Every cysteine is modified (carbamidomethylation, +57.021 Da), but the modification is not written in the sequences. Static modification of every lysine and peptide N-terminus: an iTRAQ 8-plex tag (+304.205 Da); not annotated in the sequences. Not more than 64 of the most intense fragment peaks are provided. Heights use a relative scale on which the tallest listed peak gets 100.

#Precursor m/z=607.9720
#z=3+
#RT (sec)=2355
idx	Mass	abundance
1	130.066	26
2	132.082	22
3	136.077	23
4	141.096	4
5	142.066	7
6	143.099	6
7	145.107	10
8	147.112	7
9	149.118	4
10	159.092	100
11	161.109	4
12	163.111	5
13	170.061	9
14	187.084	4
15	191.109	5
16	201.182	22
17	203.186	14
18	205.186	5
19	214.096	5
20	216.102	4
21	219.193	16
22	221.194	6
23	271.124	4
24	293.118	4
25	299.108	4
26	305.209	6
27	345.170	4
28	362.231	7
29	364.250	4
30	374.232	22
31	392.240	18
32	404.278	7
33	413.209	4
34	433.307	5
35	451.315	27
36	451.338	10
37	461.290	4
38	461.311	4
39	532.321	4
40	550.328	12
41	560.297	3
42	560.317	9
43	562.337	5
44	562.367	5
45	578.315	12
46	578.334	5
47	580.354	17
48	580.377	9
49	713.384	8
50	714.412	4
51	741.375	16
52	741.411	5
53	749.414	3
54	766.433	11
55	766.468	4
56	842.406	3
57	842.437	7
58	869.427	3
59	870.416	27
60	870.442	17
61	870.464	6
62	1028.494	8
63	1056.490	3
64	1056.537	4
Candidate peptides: {"SWYEWWEK": "99%"}
Modifications: only the fixed ones | Theoretical neutral mass: 1820.9347 Da | Share of listed intensity explained: 46% | Backbone bonds with an ion: 7 of 7 | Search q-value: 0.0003 | Stretches of unproven order: none
Annotated peaks: 451.315 = y1; 580.354 = y2; 766.433 = y3; 392.240 = b1; 578.315 = b2; 741.375 = b3; 870.416 = b4; 1056.490 = b5; 562.337 = y2-H2O; 749.414 = y3-NH3; 560.317 = b2-H2O; 364.250 = a1; 550.328 = a2; 713.384 = a3; 136.077 = imm Y; 159.092 = imm W; 305.209 = whole tag

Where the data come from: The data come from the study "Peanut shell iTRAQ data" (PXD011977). The sample was taken from Arachis hypogaea. Sample details: run type: fraction series; material: shell; extract: high-pH reversed-phase peptide fraction; itraq channels: mixed treatment conditions. Digest: trypsin. The instrument in this experiment was TripleTOF 5600.